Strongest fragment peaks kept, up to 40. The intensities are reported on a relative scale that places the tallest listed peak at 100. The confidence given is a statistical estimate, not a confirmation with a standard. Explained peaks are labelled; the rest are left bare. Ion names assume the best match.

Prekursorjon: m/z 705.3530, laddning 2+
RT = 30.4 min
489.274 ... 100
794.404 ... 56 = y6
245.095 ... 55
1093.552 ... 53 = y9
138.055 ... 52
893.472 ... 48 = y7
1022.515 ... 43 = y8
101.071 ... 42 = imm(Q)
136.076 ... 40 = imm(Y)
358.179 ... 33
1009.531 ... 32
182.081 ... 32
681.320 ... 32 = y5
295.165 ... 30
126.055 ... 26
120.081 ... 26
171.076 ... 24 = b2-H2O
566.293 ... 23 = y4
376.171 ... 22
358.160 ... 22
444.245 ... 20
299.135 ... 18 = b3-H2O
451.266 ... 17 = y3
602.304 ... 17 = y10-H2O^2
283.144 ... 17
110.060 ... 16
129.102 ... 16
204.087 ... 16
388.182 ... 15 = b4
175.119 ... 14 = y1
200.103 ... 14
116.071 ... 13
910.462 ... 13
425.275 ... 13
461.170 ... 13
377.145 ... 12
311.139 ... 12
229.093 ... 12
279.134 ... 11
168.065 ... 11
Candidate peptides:
* STQAEVIDDLYR (99%)
Modifications: none
Elemental formula: C60H96N16O23
Precursor mass error: +5.7 ppm
Intensity explained: 41%
Bonds covered: 8 of 11
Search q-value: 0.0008
Order not shown by the fragments: S1-Q3, L10-Y11

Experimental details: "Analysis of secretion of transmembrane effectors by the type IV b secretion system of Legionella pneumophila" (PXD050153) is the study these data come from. organism=Legionella pneumophila. Sucrose gradient membrane fractionation into 12 fractions, optional 8 M urea extraction, SDS-PAGE, in-gel trypsin/chymotrypsin digestion; Easy-nLC 1200 reversed phase 57 or 87 min gradient, Q Exactive HF data-dependent HCD. The proteins underwent trypsin digestion. The spectra were recorded with HCD fragmentation.